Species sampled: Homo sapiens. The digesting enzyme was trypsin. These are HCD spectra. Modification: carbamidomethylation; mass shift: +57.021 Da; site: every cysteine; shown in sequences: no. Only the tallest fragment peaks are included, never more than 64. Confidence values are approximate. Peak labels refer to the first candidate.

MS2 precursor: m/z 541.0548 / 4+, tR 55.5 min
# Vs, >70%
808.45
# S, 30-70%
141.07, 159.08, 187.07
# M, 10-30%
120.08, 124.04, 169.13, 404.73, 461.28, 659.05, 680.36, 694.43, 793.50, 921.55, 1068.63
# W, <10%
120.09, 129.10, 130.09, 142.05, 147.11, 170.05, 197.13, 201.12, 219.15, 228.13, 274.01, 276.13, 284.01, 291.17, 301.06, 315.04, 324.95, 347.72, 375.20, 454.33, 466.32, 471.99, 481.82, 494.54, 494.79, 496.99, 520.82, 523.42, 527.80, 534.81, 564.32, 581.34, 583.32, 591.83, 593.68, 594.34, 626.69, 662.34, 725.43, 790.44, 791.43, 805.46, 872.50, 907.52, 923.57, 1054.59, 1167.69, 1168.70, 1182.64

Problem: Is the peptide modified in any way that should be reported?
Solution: No, none.

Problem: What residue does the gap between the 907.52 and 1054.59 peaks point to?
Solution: With a residue mass of 147.07, phenylalanine (F) matches the gap of 147.07.

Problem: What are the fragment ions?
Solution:
| m/z | ion |
|---|---|
| 120.08 | imm(F) |
| 129.10 | y1-H2O |
| 130.09 | y1-NH3 |
| 147.11 | y1 |
| 159.08 | a2 |
| 169.13 | int(PV-CO) |
| 187.07 | b2 |
| 197.13 | int(PV) |
| 228.13 | int(VQ) |
| 276.13 | int(QF) |
| 375.20 | b7-H2O 2+ |
| 404.73 | y6 2+ |
| 466.32 | int(PVLR) |
| 494.54 | y16 4+ |
| 494.79 | y16 4+ iso1 |
| 527.80 | y8 2+ |
| 581.34 | int(PVLRD) |
| 583.32 | y9-NH3 2+ |
| 591.83 | y9 2+ |
| 593.68 | y14 3+ |
| 626.69 | y15 3+ |
| 659.05 | y16 3+ |
| 662.34 | int(PFRNF) |
| 694.43 | int(PVLRDI) |
| 790.44 | b14-H2O 2+ |
| 791.43 | y6-NH3 |
| 808.45 | y6 |
| 907.52 | y7 |
| 1054.59 | y8 |
| 1182.64 | y9 |

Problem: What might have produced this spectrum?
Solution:
* GEPVLRDIVQFVPFRNFK: very high, 99%